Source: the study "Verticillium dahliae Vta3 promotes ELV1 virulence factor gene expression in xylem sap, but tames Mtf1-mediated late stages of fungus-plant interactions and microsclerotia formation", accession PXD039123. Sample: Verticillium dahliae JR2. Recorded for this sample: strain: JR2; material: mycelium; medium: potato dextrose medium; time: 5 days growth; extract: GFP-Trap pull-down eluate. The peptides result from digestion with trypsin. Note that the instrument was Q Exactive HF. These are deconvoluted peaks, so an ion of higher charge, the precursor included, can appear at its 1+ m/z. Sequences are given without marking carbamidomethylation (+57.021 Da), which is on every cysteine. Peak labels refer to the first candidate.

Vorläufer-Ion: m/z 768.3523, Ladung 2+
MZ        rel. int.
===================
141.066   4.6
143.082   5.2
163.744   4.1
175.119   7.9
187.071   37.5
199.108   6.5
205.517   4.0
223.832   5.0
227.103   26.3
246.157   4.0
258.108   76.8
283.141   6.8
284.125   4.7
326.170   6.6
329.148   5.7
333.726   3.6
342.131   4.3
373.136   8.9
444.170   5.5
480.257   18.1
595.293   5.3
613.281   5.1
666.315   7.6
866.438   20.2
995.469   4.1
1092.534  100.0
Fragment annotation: 175.12 y1 +R; 246.16 y2 +A; 480.26 y4 +FS; 595.29 y5 +D; 666.32 y6 +A; 866.44 y8 +VT; 995.47 y9 +E; 1092.53 y10 +P; 187.07 b2 +AD; 258.11 b3 +A; 329.15 b4 +A; 444.17 b5 +D; 143.08 internal AA; 199.11 internal PE-CO; 227.10 internal PE; 284.13 internal ADP; 326.17 internal PEV; 342.13 internal DPE; 373.14 internal DAAD; 613.28 internal PEVTAD
Possible sequences:
1. ADAADPEVTADFSAR | 0.99
Formula: C64H98N18O26; Calculated monoisotopic mass: 1534.6900 Da; Precursor mass error: +0.1 ppm; Matched intensity: 93%; Backbone bonds with an ion: 11 of 14; Protein's organism: Verticillium dahliae; Measured neutral mass: 1534.690 Da; Stretches of unproven order: A1-D2, V8-T9, F12-S13